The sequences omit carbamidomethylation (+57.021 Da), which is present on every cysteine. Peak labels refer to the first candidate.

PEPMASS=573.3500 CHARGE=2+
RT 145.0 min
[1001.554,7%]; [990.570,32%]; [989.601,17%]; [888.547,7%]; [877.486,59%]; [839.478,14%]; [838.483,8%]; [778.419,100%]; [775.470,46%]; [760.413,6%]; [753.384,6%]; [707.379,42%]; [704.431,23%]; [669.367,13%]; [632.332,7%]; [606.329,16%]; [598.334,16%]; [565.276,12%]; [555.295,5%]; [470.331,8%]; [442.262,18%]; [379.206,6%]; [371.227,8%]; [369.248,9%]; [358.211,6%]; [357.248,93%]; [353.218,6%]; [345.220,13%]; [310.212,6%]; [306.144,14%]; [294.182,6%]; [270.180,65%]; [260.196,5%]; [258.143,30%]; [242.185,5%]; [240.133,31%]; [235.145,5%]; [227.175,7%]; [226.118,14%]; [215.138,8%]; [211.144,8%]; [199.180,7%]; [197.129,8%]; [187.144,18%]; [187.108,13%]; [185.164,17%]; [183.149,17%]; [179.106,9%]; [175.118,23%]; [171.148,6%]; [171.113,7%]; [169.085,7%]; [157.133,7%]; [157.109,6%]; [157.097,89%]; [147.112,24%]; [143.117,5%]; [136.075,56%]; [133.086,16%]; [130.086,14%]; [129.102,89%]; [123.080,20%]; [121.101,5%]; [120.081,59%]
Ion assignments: 147.112: y1 +K; 260.196: y2 +L; 357.248: y3 +P; 470.331: y4 +L; 704.431: y6 +AY; 775.470: y7 +A; 888.547: y8 +I; 989.601: y9 +T; 157.097: b1 +[+43.0058]-I; 258.143: b2 +T; 371.227: b3 +I; 442.262: b4 +A; 130.086: y1-NH3; 242.185: y2-H2O; 240.133: b2-H2O; 353.218: b3-H2O; 129.102: a1; 183.149: internal-LP-CO; 187.144: internal-TI-CO; 197.129: internal-TI-H2O; 211.144: internal-LP; 215.138: internal-TI; 306.144: internal-AAY; 136.075: immonium Y
Proposed peptide: [+43.0058]-ITIAAYLPLK
ID confidence: 0.99
Other contenders: none found
PTMs: carbamylation on the N-terminus; Monoisotopic mass: 1144.6856 Da; Mass error: -0.1 ppm; Matched intensity: 48%; Protein's organism: Homo sapiens; Order not shown by the fragments: A5-Y6

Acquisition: Biological source: Homo sapiens. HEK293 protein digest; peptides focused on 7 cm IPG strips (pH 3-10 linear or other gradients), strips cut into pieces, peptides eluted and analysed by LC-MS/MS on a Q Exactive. Experimental condition: run type: fraction series; strain: HEK293; material: cells; dose: 1 mg peptide; fraction: 04. Digestion enzyme: trypsin. Fragmented by HCD.